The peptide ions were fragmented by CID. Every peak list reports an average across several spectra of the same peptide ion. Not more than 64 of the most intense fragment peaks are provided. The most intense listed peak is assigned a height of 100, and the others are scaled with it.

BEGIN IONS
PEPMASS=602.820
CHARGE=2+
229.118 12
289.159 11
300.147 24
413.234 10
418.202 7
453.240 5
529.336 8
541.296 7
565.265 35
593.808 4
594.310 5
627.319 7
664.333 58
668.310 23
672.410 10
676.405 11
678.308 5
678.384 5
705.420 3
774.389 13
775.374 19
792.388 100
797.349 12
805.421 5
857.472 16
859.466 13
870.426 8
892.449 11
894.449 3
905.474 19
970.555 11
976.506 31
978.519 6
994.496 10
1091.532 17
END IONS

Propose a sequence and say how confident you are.
1. LDALQVFENR | 99%

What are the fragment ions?
289.159 -> y2 +NR, 418.202 -> y3 +E, 565.265 -> y4 +F, 664.333 -> y5 +V, 792.388 -> y6 +Q, 905.474 -> y7 +L, 453.240 -> y7 2+, 976.506 -> y8 +A, 1091.532 -> y9 +D, 229.118 -> b2 +LD, 300.147 -> b3 +A, 413.234 -> b4 +L, 541.296 -> b5 +Q, 774.389 -> y6-H2O, 775.374 -> y6-NH3, 593.808 -> precursor-H2O 2+, 594.310 -> precursor-NH3 2+

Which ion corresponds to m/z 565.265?
m/z 565.265 = y4; the last 4 residues (FENR), charge 1+.

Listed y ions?
y2, y3, y4, y5, y6, y7, y8 and y9.

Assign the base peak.
The ion at m/z 792.388 is y6, corresponding to the last 6 residues (QVFENR), charge 1+.